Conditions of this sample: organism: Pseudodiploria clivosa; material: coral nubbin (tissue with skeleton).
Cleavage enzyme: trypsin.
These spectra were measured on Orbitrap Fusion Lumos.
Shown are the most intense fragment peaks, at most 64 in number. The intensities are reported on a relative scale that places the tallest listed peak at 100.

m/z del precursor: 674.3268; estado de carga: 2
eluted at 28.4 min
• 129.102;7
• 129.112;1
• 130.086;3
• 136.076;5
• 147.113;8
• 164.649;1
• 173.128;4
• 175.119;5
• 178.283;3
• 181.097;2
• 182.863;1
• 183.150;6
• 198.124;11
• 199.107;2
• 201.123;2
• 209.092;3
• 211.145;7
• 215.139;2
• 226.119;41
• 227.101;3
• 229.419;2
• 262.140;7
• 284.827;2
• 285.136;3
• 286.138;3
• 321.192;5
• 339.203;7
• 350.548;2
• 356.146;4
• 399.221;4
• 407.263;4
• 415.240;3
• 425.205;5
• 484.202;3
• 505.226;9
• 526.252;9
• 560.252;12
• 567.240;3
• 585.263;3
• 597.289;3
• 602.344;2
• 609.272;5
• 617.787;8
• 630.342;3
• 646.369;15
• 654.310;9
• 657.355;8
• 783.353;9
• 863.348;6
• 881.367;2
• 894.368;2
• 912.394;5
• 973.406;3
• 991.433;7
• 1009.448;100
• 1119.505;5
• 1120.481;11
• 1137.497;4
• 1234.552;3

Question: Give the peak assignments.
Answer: 1009.448 y9, 226.119 int. PQ, 560.252 y10-H2O 2+, 1120.481 y10-NH3, 198.124 int. PQ-CO, 654.310 y6, 526.252 y4, 505.226 y9 2+, 783.353 y7, 617.787 y11 2+, 147.113 y1, 129.102 y1-H2O, 339.203 b3, 262.140 y2, 211.145 b2, 991.433 y9-H2O, 183.150 a2, 321.192 b3-H2O, 609.272 y11-NH3 2+, 912.394 y8, 136.076 immonium Y, 425.205 y3, 1119.505 y10-H2O, 1137.497 y10, 356.146 int. PEE, 597.289 y5, 130.086 y1-NH3, 484.202 int. QPEE, 227.101 int. PE, 209.092 int. PE-H2O, 1234.552 y11, 199.107 int. PE-CO

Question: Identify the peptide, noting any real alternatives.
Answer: IPQPEEGATYDK [99%]

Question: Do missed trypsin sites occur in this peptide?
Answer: Missed cleavages: none.